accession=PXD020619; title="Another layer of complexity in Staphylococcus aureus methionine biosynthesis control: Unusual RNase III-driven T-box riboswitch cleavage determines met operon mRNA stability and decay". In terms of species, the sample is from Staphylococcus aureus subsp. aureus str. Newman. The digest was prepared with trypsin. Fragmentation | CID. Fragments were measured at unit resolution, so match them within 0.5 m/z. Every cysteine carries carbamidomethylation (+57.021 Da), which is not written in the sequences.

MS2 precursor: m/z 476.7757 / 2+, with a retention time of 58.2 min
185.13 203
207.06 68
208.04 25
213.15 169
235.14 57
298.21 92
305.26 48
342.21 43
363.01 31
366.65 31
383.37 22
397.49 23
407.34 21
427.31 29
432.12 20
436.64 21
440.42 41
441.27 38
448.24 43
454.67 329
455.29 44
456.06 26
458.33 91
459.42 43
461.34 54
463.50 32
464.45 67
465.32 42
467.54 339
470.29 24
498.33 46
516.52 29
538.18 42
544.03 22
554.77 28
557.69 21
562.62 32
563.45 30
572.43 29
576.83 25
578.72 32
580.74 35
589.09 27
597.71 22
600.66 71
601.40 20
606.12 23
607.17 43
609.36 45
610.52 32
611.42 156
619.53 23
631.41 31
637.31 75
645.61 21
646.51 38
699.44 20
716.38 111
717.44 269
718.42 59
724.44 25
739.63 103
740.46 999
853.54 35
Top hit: VIEIDEVK(+8.01), 99%
Modified residues: a heavy SILAC label on K8
Elemental formula: C36[13C]6H73N7[15N]2O15
Measured neutral mass: 951.537 Da
Assigned peaks: 383.37 -> y3, 498.33 -> y4, 611.42 -> y5, 740.46 -> y6, 853.54 -> y7, 213.15 -> b2, 342.21 -> b3, 455.29 -> b4, 699.44 -> b6, 185.13 -> a2, 467.54 -> precursor-H2O++